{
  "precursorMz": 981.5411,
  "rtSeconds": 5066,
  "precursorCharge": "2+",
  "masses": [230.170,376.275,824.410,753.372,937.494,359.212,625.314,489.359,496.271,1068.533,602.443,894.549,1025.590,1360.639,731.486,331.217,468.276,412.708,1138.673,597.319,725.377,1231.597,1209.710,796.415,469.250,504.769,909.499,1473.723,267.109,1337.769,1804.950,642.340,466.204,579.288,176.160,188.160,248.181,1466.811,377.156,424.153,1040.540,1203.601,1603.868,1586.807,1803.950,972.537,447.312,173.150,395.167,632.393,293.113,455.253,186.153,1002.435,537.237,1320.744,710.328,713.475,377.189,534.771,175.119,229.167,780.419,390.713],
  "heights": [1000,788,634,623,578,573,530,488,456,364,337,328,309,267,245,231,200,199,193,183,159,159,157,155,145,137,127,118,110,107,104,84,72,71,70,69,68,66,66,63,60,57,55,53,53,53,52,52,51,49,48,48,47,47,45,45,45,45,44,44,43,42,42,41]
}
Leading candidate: [TMT6plex]-EHEQALMYEILK[TMT6plex]
Est. probability: 99%
Elemental formula: C83[13C]8H146N18[15N]2O25S
Calculated mass: 1961.0698 Da
Precursor mass error: -1.1 ppm
Explained intensity: 88%
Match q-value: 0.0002
Interpreted peaks: y(1)+ (376.275), y(2)+ (489.359), y(3)+ (602.443), y(4)+ (731.486), y(5)+ (894.549), y(6)+ (1025.590), y(7)+ (1138.673), y(8)+ (1209.710), y(9)+ (1337.769), y(10)+ (1466.811), y(11)+ (1603.868), b(1)+ (359.212), b(2)+ (496.271), b(3)+ (625.314), b(4)+ (753.372), b(5)+ (824.410), b(6)+ (937.494), b(6)++ (469.250), b(7)+ (1068.533), b(7)++ (534.771), b(8)+ (1231.597), b(9)+ (1360.639), b(10)+ (1473.723), b(11)+ (1586.807), y(4)-H2O+ (713.475), y(9)-NH3+ (1320.744), a(1)+ (331.217), a(2)+ (468.276), a(3)+ (597.319), a(4)+ (725.377), a(5)+ (796.415), a(6)+ (909.499), a(7)+ (1040.540), a(8)+ (1203.601), p-H2O++ (972.537), int(HE) (267.109), int(YE) (293.113), int(HEQ-H2O) (377.156), int(HEQ) (395.167), int(MYE) (424.153), int(HEQA) (466.204), int(LMYE) (537.237), tag ion (230.170)

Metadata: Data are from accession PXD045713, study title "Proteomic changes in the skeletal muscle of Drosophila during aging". Sample from Drosophila melanogaster. The proteins were cleaved with trypsin. Data were collected with HCD fragmentation on Orbitrap Fusion.